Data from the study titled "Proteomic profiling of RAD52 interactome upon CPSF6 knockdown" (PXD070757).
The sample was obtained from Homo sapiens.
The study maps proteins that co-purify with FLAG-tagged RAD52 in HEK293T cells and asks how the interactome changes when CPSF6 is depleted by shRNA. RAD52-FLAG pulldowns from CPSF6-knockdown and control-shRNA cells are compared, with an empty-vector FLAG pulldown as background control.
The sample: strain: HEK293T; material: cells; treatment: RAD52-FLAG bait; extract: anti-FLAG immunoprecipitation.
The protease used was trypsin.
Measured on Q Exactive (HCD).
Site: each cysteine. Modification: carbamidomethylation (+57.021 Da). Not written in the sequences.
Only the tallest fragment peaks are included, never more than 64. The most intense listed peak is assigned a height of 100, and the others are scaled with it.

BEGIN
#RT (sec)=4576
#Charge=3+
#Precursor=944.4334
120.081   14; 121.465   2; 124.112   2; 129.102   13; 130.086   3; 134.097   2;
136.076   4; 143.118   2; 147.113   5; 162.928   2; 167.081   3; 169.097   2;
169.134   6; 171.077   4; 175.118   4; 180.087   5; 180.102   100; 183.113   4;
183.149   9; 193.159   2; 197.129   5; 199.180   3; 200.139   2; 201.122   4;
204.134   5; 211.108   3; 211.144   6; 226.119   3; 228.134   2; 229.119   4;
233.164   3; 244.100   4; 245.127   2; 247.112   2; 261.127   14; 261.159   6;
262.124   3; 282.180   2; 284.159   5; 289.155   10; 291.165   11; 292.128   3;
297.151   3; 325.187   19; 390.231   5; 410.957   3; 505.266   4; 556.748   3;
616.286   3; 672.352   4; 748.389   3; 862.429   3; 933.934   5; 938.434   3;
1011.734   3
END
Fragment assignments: 147.113 is y1 +K | 204.134 is y2 +G | 291.165 is y3 +S | 390.231 is y4 +V | 505.266 is y5 +D | 748.389 is y7 +DK | 862.429 is y8 +N | 933.934 is y16++ | 261.127 is b2 +LM(+15.99) | 129.102 is y1-H2O | 130.086 is y1-NH3 | 197.129 is b2-CH4SO | 284.159 is b3-CH4SO | 938.434 is precursor-H2O+++ | 325.187 is internal-PLN | 120.081 is immonium F
Top hit: LM(+15.99)SSNSTDLPLNIECFMNDKDVSGK, probability 0.90
Formula: C117H191N31O44S3; Calculated mass: 2830.2823 Da; Error: -1.4 ppm; Explained intensity: 34%; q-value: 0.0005; Protein: Heat shock protein 105 kDa (HSPH1, Q92598); Organism: Homo sapiens; Measured neutral mass: 2830.278 Da